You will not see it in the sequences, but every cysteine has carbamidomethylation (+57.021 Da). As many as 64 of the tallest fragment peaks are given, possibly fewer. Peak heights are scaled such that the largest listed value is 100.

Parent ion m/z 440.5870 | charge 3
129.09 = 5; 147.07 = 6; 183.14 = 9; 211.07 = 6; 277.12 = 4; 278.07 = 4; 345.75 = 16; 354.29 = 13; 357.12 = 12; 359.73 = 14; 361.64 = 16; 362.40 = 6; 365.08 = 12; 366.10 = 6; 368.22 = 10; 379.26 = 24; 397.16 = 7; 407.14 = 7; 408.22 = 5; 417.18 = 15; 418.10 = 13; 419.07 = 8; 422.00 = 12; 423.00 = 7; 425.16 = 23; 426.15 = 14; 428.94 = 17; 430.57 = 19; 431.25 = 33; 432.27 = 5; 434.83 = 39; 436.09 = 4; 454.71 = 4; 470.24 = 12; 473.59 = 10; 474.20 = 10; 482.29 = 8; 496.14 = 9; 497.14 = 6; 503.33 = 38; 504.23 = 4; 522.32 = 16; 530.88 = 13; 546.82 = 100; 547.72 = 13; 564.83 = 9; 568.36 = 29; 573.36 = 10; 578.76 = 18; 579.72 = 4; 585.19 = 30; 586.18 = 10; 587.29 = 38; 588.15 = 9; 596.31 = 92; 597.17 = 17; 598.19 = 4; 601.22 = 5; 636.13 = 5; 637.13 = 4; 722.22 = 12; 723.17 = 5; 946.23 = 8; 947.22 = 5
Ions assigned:
ion	m/z
y1	147.07
y3	357.12
y4	470.24
y5	585.19
y6^2	361.64
y7^2	454.71
y8^2	503.33
y9^2	546.82
y9^3	365.08
y10^2	596.31
b6^2	368.22
b8^2	482.29
b9^2	530.88
b9^3	354.29
b10^2	587.29
y1-H2O	129.09
b2-NH3	211.07
precursor-H2O^3	434.83
y5 iso1	586.18
Likeliest peptide: KVSPWHDIPLK (99%)
Share of listed intensity explained: 49%
Cleavages seen: 10 of 10
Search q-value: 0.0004
Observed mass: 1318.739 Da
Residues whose order the peaks leave open: none

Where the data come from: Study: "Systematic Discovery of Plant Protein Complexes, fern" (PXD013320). The sample was obtained from Ceratopteris richardii. Conditions of this sample: run type: fraction series; material: frond extract; extract: native extract, size exclusion chromatography. The proteins were cleaved with trypsin. Note that the instrument was Orbitrap Fusion. Low-resolution MS/MS; allow 0.5 m/z on fragment masses.